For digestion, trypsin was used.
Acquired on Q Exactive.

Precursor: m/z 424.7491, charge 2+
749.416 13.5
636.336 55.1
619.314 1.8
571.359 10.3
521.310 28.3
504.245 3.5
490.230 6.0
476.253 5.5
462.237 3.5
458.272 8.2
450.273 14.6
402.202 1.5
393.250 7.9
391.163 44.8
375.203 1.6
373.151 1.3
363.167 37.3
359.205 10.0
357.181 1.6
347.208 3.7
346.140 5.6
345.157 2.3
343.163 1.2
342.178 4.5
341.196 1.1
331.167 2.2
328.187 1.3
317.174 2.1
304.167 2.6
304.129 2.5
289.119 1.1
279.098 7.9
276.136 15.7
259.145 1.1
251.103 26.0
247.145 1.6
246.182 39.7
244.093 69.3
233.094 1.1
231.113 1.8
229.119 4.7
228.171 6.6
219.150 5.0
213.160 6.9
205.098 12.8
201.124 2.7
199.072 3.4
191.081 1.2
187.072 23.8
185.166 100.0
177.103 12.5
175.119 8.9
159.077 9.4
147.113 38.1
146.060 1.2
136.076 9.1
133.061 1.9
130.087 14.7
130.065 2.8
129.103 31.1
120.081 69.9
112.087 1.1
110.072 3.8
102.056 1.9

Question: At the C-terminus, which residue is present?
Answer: The residue is lysine (K).

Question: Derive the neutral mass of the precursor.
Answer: A neutral mass of 847.484 Da follows from (m/z − 1.00728) × 2.

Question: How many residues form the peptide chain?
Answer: The peptide has 8 residues.

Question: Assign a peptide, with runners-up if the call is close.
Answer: VIDAGFVK (99%)

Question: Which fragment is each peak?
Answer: 185.17 (a_2), 120.08 (imm(F)), 244.09 (internal-DAG), 636.34 (y_6), 391.16 (internal-DAGF), 246.18 (y_2), 147.11 (y_1), 129.10 (y_1-H2O), 521.31 (y_5), 187.07 (internal-DA), 276.14 (internal-AGF), 130.09 (y_1-NH3), 450.27 (y_4), 749.42 (y_7), 205.10 (internal-GF), 177.10 (internal-GF-CO), 159.08 (internal-DA-CO), 393.25 (y_3), 213.16 (b_2), 228.17 (y_2-H2O), 219.15 (internal-FV-CO), 229.12 (internal-ID), 201.12 (internal-ID-CO), 304.17 (internal-GFV), 619.31 (y_6-NH3), 247.15 (internal-FV), 375.20 (internal-AGFV), 357.18 (internal-IDAG), 328.19 (b_3)

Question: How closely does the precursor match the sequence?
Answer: The computed m/z is 424.7475; the error is therefore +3.9 ppm.

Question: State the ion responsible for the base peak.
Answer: It is a_2 at m/z 185.166: the first 2 residues (VI), charge 1+, minus CO.